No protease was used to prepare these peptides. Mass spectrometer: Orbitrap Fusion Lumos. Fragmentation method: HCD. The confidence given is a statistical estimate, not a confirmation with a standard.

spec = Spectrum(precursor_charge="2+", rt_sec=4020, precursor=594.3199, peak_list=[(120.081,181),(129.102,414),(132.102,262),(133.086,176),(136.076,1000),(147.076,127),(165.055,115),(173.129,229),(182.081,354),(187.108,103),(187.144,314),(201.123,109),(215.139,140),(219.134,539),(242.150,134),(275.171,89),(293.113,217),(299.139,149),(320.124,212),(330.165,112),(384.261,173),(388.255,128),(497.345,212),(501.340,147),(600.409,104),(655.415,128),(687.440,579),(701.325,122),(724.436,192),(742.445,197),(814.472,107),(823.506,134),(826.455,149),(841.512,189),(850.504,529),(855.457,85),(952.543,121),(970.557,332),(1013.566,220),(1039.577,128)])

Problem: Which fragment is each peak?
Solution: 275.171 y2, 388.255 y3, 501.340 y4, 600.409 y5, 687.440 y6, 850.504 y7, 1013.566 y8, 129.102 y1-H2O, 320.124 b3-H2O, 147.076 a2, 136.076 imm Y

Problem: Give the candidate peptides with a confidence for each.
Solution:
1. SSYYSVLLQK (99%)

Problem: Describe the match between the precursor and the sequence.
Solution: The deviation from the calculated m/z of 594.3190 is +1.6 ppm.

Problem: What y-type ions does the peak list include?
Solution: y2, y3, y4, y5, y6, y7 and y8.